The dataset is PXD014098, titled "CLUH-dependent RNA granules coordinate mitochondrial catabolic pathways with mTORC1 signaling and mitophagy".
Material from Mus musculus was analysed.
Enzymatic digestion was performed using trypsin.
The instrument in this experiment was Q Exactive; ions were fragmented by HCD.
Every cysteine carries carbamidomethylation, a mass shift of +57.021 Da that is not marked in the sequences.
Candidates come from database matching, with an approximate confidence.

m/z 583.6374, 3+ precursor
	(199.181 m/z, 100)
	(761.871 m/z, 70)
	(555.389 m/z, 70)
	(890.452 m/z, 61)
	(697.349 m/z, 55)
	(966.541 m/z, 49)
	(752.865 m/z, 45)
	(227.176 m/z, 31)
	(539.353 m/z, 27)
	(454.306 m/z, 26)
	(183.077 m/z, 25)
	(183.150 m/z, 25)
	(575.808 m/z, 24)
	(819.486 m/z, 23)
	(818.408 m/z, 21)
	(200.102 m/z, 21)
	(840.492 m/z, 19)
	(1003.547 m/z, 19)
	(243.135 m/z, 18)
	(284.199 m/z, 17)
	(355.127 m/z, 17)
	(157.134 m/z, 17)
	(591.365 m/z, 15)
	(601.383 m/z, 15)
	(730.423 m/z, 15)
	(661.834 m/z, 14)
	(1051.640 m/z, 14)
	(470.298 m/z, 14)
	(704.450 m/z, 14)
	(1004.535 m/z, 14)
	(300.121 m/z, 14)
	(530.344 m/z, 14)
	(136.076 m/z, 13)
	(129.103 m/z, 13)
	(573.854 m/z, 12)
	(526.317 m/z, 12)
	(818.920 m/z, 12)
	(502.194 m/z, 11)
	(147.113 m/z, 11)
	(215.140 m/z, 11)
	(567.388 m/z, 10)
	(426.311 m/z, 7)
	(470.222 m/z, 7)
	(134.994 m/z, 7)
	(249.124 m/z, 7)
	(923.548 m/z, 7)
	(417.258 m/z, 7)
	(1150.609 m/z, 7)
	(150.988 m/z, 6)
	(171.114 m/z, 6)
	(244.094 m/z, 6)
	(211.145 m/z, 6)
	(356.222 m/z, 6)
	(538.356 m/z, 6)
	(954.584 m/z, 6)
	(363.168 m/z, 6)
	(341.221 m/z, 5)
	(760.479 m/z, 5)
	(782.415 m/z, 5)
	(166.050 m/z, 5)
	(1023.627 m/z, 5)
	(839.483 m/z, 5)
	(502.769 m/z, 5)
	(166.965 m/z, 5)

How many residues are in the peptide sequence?
Peptide length = 15 residues.

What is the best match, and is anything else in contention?
LLEAGDFICQ[+0.9840]ALNRK, very strong

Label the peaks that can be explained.
mz,ion
147.113,y1
417.258,y3
530.344,y4
601.383,y5
730.423,y6
890.452,y7
1003.547,y8
1150.609,y9
575.808,y9^2
661.834,y11^2
697.349,y12^2
761.871,y13^2
818.408,y14^2
227.176,b2
356.222,b3
129.103,y1-H2O
752.865,y13-H2O^2
199.181,a2
215.140,int(LE-CO)
243.135,int(LE)
244.094,int(AGD)

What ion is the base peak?
Identity of m/z 199.181: a2 - the first 2 residues (LL), charge 1+, minus CO.

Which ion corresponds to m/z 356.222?
m/z: 356.222 | Ion: b3 | Description: the first 3 residues (LLE), charge 1+

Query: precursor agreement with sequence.
The calculated m/z equals 583.6382; accordingly, the error equals -1.3 ppm.